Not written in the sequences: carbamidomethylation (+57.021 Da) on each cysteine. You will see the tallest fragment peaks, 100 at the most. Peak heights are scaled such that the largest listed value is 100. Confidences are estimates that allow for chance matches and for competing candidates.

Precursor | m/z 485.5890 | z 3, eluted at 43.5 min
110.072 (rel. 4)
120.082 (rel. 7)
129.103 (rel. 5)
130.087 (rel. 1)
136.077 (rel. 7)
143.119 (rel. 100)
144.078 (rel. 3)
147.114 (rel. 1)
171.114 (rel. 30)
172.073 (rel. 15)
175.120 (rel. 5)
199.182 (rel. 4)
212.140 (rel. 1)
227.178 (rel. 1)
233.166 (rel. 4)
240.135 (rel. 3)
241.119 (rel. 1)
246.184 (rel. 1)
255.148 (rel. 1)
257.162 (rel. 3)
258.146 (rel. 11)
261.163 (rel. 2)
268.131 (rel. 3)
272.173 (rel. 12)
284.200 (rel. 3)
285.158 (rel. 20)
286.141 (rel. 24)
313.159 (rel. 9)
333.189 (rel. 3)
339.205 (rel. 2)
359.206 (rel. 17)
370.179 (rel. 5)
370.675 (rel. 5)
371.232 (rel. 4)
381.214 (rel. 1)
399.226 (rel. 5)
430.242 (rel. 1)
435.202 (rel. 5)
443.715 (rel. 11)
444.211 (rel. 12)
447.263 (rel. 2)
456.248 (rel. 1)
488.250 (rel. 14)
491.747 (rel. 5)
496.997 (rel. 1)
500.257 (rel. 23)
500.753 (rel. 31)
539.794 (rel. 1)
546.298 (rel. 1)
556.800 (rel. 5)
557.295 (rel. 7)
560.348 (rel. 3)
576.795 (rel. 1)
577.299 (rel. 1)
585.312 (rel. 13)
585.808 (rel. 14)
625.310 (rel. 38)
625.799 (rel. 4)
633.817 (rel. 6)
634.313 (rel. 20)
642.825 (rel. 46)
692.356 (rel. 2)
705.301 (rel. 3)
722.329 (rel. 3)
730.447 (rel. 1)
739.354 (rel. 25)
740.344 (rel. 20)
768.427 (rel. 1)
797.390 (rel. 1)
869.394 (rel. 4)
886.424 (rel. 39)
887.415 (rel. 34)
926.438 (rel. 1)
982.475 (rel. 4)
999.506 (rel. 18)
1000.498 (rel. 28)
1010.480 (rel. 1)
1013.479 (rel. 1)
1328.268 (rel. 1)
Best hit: AVN[Deamidated]GILFNHESPR
Confidence: high, 99%
Alternatives: none
PTMs: deamidation on N3
Chemical formula: C64H99N19O20
Theoretical neutral mass: 1453.7314 Da
Backbone bonds with an ion: 12 of 12
Residues whose order the peaks leave open: none
Peak assignments: 143.119 = a(2)+, 642.825 = y(11)++, 886.424 = y(7)+, 625.310 = y(5)+, 171.114 = b(2)+, 739.354 = y(6)+, 286.141 = b(3)+, 500.257 = y(8)++, 634.313 = y(11)-NH3++, 999.506 = y(8)+, 359.206 = y(3)+, 488.250 = y(4)+, 585.312 = y(10)++, 272.173 = y(2)+, 258.146 = a(3)+, 443.715 = y(7)++, 313.159 = y(5)++, 120.082 = F immonium, 633.817 = y(11)-H2O++, 435.202 = y(7)-NH3++, 175.120 = y(1)+, 370.179 = y(6)++, 399.226 = int N[Deamidated]GIL, 491.747 = y(8)-NH3++, 556.800 = y(9)++, 869.394 = y(7)-NH3+, 110.072 = H immonium, 233.166 = int LF-CO, 199.182 = int IL-CO, 982.475 = y(8)-NH3+, 722.329 = y(6)-NH3+, 268.131 = b(3)-H2O+, 284.200 = int GIL, 261.163 = int LF, 692.356 = y(12)++, 577.299 = y(10)-NH3++ isotope, 255.148 = y(2)-NH3+, 227.178 = int IL, 576.795 = y(10)-NH3++, 456.248 = b(5)+

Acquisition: The sample derives from Homo sapiens. Fragmented by HCD.